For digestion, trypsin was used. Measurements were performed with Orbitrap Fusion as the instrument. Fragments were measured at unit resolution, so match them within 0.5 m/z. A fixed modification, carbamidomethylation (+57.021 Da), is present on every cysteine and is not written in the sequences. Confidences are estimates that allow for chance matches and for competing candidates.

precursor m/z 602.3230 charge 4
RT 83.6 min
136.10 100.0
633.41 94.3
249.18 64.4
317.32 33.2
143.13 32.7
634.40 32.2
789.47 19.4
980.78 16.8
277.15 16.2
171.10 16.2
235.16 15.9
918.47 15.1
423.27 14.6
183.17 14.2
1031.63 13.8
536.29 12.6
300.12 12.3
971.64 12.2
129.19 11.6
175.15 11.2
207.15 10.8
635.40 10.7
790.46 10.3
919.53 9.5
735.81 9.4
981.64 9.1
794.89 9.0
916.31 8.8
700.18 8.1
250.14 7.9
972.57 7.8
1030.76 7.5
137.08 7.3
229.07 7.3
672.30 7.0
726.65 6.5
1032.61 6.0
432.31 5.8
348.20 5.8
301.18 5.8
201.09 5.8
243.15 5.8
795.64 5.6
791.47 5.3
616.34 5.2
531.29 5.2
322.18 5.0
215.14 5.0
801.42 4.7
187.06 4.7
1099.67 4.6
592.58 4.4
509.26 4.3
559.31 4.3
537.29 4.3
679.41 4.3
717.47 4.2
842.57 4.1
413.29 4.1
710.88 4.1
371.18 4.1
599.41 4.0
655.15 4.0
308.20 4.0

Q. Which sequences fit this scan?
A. {"LYAVELEHYEKLEGVPLTFR": "high, 99%"}

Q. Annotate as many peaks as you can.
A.
mz,ion
175.15,y1
322.18,y2
423.27,y3
536.29,y4
633.41,y5
317.32,y5 2+
789.47,y7
918.47,y8
1031.63,y9
726.65,y12 2+
794.89,y13 2+
916.31,y15 2+
980.78,y16 2+
277.15,b2
348.20,b3
616.34,y5-NH3
717.47,y12-H2O 2+
971.64,y16-H2O 2+
679.41,b11-H2O 2+
735.81,b12-H2O 2+
249.18,a2
136.10,immonium Y
537.29,y4 M+1
634.40,y5 M+1
790.46,y7 M+1
919.53,y8 M+1
1032.61,y9 M+1

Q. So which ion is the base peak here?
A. That's immonium Y at m/z 136.10, in other words the immonium ion of tyrosine.